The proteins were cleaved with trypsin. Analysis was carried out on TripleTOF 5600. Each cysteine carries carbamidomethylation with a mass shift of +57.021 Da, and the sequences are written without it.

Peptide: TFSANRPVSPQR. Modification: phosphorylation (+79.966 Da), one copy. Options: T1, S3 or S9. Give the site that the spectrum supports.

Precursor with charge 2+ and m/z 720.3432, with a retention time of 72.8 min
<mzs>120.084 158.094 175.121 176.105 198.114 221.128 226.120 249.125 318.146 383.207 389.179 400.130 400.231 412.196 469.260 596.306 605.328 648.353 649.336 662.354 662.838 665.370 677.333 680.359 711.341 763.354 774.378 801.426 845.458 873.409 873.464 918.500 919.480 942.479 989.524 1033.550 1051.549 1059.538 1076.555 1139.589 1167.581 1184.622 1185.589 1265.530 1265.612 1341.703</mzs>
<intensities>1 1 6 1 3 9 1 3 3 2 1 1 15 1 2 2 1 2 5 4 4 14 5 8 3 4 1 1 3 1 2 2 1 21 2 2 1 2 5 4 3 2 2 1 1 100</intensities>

S9 fits b6 at 677.333, y6 at 763.354 and b8 at 873.464; the alternative, S3, fails to. Modification at S9 explains b2 at 249.125, b6 at 677.333 and y6 at 763.354; modification at T1 does not. So it is S9: TFSANRPVS(ph)PQR.

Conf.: confident
Labelled peaks: 175.121 = y1, 400.231 = y3, 763.354 = y6, 249.125 = b2, 677.333 = b6, 774.378 = b7, 873.464 = b8, 158.094 = y1-NH3, 383.207 = y3-NH3, 469.260 = y4-H3PO4, 665.370 = y6-H3PO4, 318.146 = b3-H2O, 389.179 = b4-H2O, 942.479 = b9-H3PO4, 1167.581 = b11-H3PO4, 221.128 = a2, 711.341 = p-H2O²⁺, 120.084 = imm. F